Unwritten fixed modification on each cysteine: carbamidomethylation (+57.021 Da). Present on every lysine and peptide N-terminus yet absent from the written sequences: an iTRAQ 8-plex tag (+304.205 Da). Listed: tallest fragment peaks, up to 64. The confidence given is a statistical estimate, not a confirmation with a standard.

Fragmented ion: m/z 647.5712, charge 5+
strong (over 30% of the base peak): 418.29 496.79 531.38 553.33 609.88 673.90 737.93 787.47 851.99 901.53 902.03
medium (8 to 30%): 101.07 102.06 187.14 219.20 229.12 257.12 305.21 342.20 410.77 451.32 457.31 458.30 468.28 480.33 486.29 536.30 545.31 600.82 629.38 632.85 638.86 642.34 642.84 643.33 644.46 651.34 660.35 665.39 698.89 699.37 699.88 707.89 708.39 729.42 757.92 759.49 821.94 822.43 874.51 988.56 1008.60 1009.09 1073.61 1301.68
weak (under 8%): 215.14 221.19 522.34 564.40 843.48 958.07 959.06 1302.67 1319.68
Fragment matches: 410.77 = y4(2+) | 468.28 = y5(2+) | 496.79 = y6(2+) | 553.33 = y7(2+) | 609.88 = y8(2+) | 673.90 = y9(2+) | 737.93 = y10(2+) | 787.47 = y11(2+) | 851.99 = y12(2+) | 901.53 = y13(2+) | 958.07 = y14(2+) | 1008.60 = y15(2+) | 418.29 = b1 | 531.38 = b2 | 644.46 = b3 | 759.49 = b4 | 874.51 = b5 | 988.56 = b6 | 1319.68 = b9 | 665.39 = y9-NH3(2+) | 729.42 = y10-NH3(2+) | 843.48 = y12-NH3(2+) | 1301.68 = b9-H2O | 1302.67 = b9-NH3 | 187.14 = int(TI-CO) | 215.14 = int(TI) | 229.12 = int(LD) | 257.12 = int(QQ) | 342.20 = int(ILD) | 101.07 = immonium Q | 102.06 = immonium E | 305.21 = cleaved tag | 902.03 = y13(2+) M+1
Possible sequences:
* IILDDNTETIVEVQQLLGDNKVR (0.99)
Molecular formula: C127[13C]14H241N37[15N]2O46
Bond coverage: 18 of 22
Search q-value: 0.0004
Organism: Phaeodactylum tricornutum
Observed mass: 3232.820 Da

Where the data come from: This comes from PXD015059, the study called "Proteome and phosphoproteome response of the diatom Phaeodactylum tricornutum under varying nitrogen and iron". Material from Phaeodactylum tricornutum was analysed. The proteins underwent trypsin digestion. Spectra from LTQ Orbitrap Velos.